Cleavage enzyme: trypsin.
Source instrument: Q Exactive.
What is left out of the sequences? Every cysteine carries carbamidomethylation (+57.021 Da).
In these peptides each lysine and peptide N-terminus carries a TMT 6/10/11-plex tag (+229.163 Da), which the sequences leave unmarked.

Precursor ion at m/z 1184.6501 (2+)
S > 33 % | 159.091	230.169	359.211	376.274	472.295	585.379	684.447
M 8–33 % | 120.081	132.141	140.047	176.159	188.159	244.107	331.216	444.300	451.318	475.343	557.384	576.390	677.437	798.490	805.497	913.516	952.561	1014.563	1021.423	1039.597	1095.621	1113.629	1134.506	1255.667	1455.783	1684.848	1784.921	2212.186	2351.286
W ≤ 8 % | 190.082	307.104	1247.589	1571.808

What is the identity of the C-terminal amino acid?
Lysine, i.e. K.

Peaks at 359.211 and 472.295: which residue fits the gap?
Spacing 113.084 -> leucine or isoleucine (L/I), residue mass 113.084.

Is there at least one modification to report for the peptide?
No, there is none to report.

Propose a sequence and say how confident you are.
1. EILVNDTVSESFQTTVK (0.99)

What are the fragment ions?
120.081: imm(F)
230.169: intact tag
331.216: a1
359.211: b1
376.274: y1
444.300: a2
472.295: b2
475.343: y2
557.384: a3
576.390: y3
585.379: b3
677.437: y4
684.447: b4
798.490: b5
805.497: y5
913.516: b6
952.561: y6
1014.563: b7
1039.597: y7
1095.621: b8-H2O
1113.629: b8
1255.667: y9
1455.783: y11
1684.848: y13

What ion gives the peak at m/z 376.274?
At m/z 376.274: y1, corresponding to the last residue (K), charge 1+.

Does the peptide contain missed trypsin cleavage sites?
Missed sites: 0.